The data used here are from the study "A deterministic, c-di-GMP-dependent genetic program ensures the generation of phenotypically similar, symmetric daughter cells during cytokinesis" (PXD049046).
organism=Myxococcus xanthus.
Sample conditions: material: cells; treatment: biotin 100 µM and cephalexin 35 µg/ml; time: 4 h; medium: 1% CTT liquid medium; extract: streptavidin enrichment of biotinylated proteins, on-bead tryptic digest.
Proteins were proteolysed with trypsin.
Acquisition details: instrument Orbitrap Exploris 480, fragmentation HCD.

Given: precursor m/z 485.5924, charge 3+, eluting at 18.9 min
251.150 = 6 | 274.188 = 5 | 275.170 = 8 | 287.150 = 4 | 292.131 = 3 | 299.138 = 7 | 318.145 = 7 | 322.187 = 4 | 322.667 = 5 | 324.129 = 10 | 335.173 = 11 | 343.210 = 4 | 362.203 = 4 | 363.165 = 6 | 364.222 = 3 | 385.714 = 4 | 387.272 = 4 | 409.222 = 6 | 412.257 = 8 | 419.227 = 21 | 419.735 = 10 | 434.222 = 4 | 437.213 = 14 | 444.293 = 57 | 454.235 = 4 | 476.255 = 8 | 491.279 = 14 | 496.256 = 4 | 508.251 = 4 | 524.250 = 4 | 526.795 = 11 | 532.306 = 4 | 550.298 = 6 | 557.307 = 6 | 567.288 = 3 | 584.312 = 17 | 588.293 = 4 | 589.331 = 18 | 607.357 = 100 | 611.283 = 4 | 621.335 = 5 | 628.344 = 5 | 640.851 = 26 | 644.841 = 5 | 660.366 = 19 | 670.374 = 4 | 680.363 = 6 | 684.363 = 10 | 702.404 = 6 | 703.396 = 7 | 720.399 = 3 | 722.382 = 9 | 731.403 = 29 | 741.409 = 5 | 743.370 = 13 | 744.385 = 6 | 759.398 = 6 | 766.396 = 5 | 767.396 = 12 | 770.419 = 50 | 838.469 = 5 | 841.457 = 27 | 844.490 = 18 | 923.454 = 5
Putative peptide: SSLDAHLAAGLGSAGK (confidence 99%)
Chemical formula: C61H103N19O22; Intensity explained: 33%; Cleavages seen: 13 of 15; Protein match: Luciferase-like monooxygenase family protein (MXAN_3937, Q1D5F6); Location: 273-288; Protein's organism: Myxococcus xanthus; Observed mass: 1453.755 Da; Order taken from the database: A14-K16
Peak assignments:
275.17: y3
322.19: internal AHL
324.13: internal DAH
362.20: y4
419.23: y5
437.21: internal LDAH
491.28: y11^2
526.80: y12^2
532.31: y6
584.31: y13^2
589.33: y7
611.28: b6
640.85: y14^2
660.37: y8
684.36: y15^2
731.40: y9
844.49: y10
923.45: b10
Further peaks fit a co-eluting peptide: GAAYYGLVR [z=2] - y2 274.19, b4 363.17, y3 387.27, y4 444.29, y5 607.36, y6 770.42, y7 841.46